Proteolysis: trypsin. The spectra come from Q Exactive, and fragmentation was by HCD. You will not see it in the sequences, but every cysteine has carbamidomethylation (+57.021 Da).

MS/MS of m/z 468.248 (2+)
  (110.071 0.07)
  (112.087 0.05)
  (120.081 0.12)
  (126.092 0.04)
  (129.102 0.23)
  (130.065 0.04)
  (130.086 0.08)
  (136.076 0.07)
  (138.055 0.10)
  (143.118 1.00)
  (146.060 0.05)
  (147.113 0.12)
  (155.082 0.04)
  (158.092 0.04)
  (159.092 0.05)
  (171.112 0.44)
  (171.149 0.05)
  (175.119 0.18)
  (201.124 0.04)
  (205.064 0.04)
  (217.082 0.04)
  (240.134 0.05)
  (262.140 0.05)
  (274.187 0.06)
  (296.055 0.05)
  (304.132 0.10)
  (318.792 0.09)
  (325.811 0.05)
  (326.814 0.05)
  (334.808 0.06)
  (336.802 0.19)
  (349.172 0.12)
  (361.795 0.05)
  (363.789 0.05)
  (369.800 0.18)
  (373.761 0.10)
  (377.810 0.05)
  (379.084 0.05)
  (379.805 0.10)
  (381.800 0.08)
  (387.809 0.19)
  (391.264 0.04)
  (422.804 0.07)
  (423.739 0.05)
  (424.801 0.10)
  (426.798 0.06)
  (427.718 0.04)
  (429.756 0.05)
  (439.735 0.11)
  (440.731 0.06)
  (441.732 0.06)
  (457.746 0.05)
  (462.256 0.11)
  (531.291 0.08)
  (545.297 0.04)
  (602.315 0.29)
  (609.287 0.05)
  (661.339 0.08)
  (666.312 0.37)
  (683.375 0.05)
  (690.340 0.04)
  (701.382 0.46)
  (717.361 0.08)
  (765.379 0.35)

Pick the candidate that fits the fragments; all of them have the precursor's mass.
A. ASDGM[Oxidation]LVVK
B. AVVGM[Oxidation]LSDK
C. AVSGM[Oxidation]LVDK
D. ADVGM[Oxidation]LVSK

Which one? B, AVVGM[Oxidation]LSDK.

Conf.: 99%
What each peak is: 129.102 is y1-H2O, 130.086 is y1-NH3, 143.118 is a2, 147.113 is y1, 171.112 is b2, 262.140 is y2, 304.132 is internal-VGM[Oxidation], 349.172 is y3, 462.256 is y4, 602.315 is y6-CH4SO, 609.287 is y5, 666.312 is y6, 701.382 is y7-CH4SO, 765.379 is y7